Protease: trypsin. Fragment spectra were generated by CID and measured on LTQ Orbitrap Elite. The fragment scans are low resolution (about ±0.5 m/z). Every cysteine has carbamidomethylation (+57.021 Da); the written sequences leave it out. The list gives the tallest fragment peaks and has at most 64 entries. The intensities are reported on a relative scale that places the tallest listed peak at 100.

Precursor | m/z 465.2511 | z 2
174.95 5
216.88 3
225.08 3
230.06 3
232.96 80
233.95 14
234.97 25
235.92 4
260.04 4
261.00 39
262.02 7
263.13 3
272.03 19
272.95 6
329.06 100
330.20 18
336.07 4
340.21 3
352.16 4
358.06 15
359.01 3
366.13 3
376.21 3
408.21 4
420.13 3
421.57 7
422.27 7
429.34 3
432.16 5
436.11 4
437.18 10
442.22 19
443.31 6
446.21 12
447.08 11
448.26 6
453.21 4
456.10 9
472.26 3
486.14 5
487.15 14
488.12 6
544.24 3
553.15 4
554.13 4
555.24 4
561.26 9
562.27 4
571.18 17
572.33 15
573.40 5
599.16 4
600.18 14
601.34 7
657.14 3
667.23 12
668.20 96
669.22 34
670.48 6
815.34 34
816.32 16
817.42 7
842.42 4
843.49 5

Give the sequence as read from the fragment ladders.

The precursor appears at m/z 465.2511 with charge 2+; its neutral mass is 928.488 Da.

With water plus a proton (19.018) as the starting point, the y ladder from the C-terminus reads:
y1 174.95: +155.93 = R
y2 272.03: +97.08 = P
y3 329.06: +57.03 = G
y4 442.22: +113.16 = L/I
y5 555.24: +113.02 = L/I
Last y ion to MH+: 374.25 = a gap, left open

The b-ion series, read from the N-terminus, with a start of 1.007 (one proton):
b2 261.00: +259.99 = possibly E + M, or F + L/I, or L/I + M(+15.99), or P + Y (order not shown)
b4 488.12: +227.12 = possibly A + R, or K/Q + V, or L/I + N (order not shown)

Joining the ladders at b 261.00 and y 555.24: 114.26 = N

That gives [259.99 Da]NLLGPR; these steps do not settle the rest. L is written for L/I.

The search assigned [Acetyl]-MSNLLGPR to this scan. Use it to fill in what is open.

259.99 Da is [Acetyl]-MS, whose residues add up to 260.083.
Its calculated mass is 928.480 Da, and the precursor gives 928.488.

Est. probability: 99%
Peaks accounted for: y(1) 174.95, a(2) 232.96, b(2) 261.00, y(2) 272.03, y(3) 329.06, b(3)-NH3 358.06, b(3)-NH3 M+1 359.01, y(4) 442.22, y(4) M+1 443.31, p-H2O++ 456.10, b(4) 488.12, y(5) 555.24